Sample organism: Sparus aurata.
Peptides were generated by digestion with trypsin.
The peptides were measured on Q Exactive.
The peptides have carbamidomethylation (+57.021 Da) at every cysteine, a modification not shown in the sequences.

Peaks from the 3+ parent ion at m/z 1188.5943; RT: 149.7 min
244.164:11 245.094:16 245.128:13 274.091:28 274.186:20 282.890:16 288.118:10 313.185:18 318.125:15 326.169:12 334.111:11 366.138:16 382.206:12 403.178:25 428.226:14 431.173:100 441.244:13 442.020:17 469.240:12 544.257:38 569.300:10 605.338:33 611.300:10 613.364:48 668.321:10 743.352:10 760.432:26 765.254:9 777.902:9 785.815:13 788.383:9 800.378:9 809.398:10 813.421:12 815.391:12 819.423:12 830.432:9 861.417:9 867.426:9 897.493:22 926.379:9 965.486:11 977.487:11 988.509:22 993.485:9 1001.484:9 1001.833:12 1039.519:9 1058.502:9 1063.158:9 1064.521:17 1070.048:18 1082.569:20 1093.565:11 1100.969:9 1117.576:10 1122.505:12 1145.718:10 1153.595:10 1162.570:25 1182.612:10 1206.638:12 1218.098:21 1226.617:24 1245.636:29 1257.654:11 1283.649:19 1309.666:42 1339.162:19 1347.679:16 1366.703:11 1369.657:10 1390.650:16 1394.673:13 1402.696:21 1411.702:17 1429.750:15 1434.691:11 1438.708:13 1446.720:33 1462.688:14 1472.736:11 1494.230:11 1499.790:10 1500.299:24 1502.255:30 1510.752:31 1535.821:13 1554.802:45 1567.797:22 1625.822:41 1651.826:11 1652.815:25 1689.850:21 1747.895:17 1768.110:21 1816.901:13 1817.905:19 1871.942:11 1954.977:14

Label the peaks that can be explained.
mz,ion
274.186,y2
613.364,y5
760.432,y6
897.493,y7
1082.569,y9
1245.636,y10
1429.750,y12
1816.901,y15
977.487,y16^2
1162.570,y20^2
1226.617,y21^2
1446.720,y25^2
1510.752,y26^2
245.094,b2
431.173,b3
544.257,b4
743.352,b6
1218.098,y21-NH3^2
1502.255,y26-NH3^2
1651.826,y28-NH3^2
403.178,a3
313.185,IQA internal
428.226,WIQ internal
441.244,IQAQ internal
1817.905,y15 M+1

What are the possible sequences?
[Acetyl]-AMWIQAQQLQGEALHQMQALYGQHFPIEVR
Reliability: near certain, 99%
Not ruled out: -

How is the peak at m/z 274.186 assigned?
The signal at m/z 274.186 corresponds to y2, namely the last 2 residues (VR), charge 1+.

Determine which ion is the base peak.
The annotation at m/z 431.173 is b3, which stands for the first 3 residues (AMW), charge 1+.

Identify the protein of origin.
Signal transducer and activator of transcription (LOC115571114, A0A671V3S9), residues 2 to 31.

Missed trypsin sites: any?
Zero missed sites.